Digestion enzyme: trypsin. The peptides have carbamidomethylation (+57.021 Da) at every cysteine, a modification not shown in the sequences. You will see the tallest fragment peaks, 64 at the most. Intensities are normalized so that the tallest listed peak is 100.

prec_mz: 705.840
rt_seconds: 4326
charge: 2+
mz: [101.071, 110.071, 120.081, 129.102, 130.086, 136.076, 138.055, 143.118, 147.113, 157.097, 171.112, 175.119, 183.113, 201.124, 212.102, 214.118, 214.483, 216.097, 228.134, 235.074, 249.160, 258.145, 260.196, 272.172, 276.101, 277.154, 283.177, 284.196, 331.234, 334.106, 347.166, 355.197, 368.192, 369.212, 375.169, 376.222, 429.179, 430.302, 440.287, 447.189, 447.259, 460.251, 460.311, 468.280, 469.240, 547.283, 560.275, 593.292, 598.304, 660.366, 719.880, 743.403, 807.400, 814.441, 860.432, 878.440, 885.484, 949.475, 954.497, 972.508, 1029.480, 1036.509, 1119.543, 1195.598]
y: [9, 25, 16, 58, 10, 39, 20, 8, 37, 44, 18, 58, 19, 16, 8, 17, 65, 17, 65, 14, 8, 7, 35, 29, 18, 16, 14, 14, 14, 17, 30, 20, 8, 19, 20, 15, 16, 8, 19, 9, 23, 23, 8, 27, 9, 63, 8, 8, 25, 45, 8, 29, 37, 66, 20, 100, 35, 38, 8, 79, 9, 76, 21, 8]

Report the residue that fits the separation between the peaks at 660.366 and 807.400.
It works out to 147.034, which fits methionine (M) with oxidation (residue mass 147.035).

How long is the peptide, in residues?
It has 14 residues.

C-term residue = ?
It is arginine (R).

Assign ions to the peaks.
175.119 = y1 +R; 347.166 = y3 +GD; 460.251 = y4 +L; 547.283 = y5 +S; 660.366 = y6 +L; 807.400 = y7 +M(ox); 878.440 = y8 +A; 949.475 = y9 +A; 1036.509 = y10 +S; 157.097 = b2 +VG; 228.134 = b3 +A; 375.169 = b4 +M(ox); 743.403 = y7-CH4SO; 814.441 = y8-CH4SO; 860.432 = y8-H2O; 972.508 = y10-CH4SO; 1119.543 = y11-CH4SO; 469.240 = b6-CH4SO; 129.102 = a2; 143.118 = internal LG-CO; 171.112 = internal LG; 183.113 = internal LS-H2O; 201.124 = internal LS; 235.074 = internal M(ox)S; 258.145 = internal SLG; 276.101 = internal GAM(ox)

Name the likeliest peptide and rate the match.
* VGAM(ox)SAAM(ox)LSLGDR [confident, 99%]

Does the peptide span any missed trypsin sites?
No.

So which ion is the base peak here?
The ion y8 accounts for m/z 878.440: the last 8 residues (AMLSLGDR), charge 1+.

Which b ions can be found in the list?
b2, b3 and b4.

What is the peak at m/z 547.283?
The ion at m/z 547.283 is y5, corresponding to the last 5 residues (SLGDR), charge 1+.